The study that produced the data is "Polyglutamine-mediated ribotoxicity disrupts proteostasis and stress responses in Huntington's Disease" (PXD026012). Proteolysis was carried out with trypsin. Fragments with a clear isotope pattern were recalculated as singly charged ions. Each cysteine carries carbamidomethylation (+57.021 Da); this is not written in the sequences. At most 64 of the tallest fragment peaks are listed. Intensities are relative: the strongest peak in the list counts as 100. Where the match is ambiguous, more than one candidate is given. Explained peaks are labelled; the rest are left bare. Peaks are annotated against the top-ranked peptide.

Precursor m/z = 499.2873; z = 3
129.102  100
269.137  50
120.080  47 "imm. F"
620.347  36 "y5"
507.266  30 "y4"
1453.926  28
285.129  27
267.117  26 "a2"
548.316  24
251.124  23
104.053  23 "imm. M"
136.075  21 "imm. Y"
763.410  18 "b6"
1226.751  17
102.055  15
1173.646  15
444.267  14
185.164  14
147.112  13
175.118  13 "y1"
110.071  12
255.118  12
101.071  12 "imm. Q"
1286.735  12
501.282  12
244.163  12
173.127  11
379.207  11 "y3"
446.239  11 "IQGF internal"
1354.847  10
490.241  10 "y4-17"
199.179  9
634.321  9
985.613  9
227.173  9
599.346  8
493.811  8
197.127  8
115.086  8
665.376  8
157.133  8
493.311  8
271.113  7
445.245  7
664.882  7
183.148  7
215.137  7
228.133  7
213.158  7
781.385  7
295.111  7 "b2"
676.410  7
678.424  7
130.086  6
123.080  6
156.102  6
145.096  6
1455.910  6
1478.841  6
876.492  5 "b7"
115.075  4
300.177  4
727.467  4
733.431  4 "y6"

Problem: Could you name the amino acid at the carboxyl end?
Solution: R = arginine.

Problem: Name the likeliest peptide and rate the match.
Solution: MYIKQVIIQGFR (confidence 0.99)

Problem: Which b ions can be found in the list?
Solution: b2, b6 and b7.

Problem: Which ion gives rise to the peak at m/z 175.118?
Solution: The peak at m/z 175.118 comes from y1, that is, the last residue (R), charge 1+.

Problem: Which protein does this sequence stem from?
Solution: Structural maintenance of chromosomes protein 3 (SMC3, Q9UQE7, Homo sapiens), residues 1 to 12 (not unique: other genes encoding it, 1).

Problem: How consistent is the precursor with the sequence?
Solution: Error +1.3 ppm vs. calculated m/z 499.2866.